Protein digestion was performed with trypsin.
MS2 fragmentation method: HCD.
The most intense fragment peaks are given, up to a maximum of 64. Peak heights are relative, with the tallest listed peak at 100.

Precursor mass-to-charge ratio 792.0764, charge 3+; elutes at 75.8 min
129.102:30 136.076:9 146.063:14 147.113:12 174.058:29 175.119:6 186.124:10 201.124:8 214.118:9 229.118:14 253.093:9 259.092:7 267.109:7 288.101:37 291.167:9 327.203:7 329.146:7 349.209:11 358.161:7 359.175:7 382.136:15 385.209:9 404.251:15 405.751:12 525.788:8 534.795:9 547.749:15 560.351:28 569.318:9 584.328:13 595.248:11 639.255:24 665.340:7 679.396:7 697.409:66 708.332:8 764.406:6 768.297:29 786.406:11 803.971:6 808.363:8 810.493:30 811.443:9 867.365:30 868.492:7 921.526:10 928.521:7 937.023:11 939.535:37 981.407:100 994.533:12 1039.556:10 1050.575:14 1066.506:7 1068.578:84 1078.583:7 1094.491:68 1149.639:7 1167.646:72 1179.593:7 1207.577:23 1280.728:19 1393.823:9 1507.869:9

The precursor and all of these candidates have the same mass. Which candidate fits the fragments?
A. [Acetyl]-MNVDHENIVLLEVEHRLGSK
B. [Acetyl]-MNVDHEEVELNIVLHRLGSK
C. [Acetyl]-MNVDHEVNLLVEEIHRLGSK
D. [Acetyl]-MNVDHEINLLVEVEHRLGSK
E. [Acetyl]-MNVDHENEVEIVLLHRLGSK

Chosen: C ([Acetyl]-MNVDHEVNLLVEEIHRLGSK).

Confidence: near certain, 99%
Matched peaks: 981.407 b8, 1068.578 y9, 1167.646 y10, 1094.491 b9, 697.409 y6, 939.535 y8, 288.101 b2, 810.493 y7, 867.365 b7, 129.102 y1-H2O, 768.297 b6, 174.058 b1, 560.351 y5, 639.255 b5, 1207.577 b10, 1280.728 y11, 547.749 b9^2+, 404.251 y4, 382.136 int DHE, 146.063 a1, 229.118 int EV, 1050.575 y9-H2O, 584.328 y10^2+, 405.751 y7^2+, 147.113 y1, 994.533 y17^2+, 937.023 y16^2+, 349.209 y6^2+, 786.406 p-NH3^3+, 186.124 int NV-CO, 921.526 y8-H2O, 1507.869 y13, 534.795 y9^2+, 291.167 y3, 253.093 int DH, 1393.823 y12, 214.118 int NV, 201.124 int EV-CO, 525.788 y9-H2O^2+, 1149.639 y10-H2O, 259.092 int EE, 267.109 int HE, 868.492 y15^2+, 329.146 int NVD, 679.396 y6-H2O, 358.161 int VEE, 359.175 a3, 327.203 int VNL, 803.971 y14^2+